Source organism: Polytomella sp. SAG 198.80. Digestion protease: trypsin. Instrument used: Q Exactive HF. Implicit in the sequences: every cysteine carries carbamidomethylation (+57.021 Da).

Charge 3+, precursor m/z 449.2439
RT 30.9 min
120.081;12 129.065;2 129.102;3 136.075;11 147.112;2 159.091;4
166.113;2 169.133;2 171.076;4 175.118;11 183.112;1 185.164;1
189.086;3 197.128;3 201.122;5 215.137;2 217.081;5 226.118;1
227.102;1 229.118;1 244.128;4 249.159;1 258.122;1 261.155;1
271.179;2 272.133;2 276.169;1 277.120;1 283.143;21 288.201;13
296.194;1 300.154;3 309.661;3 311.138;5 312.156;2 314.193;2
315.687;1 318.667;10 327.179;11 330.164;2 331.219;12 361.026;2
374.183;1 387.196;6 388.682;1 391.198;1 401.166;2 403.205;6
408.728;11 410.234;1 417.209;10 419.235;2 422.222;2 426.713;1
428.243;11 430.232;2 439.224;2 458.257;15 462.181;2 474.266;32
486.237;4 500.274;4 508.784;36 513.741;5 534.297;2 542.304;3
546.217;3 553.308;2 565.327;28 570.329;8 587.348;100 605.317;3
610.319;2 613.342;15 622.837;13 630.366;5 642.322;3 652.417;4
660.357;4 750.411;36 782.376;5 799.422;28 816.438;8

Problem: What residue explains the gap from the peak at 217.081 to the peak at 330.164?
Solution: The separation is 113.083, consistent with leucine or isoleucine (L/I) at residue mass 113.084.

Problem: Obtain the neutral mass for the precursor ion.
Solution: 1344.710 Da. Working: subtract the proton mass 1.00728 from the m/z, then multiply by 3.

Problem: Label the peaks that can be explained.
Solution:
mz,ion
175.118,y1
331.219,y2
166.113,y2++
630.366,y5
315.687,y5++
816.438,y6
408.728,y6++
458.257,y7++
508.784,y8++
565.327,y9++
622.837,y10++
217.081,b2
330.164,b3
314.193,y2-NH3
542.304,y4-NH3
613.342,y5-NH3
799.422,y6-NH3
500.274,y8-NH3++
312.156,b3-H2O
189.086,a2
300.154,int ALD
159.091,immonium W

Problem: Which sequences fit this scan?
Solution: TDITVWALDRR, probability 0.99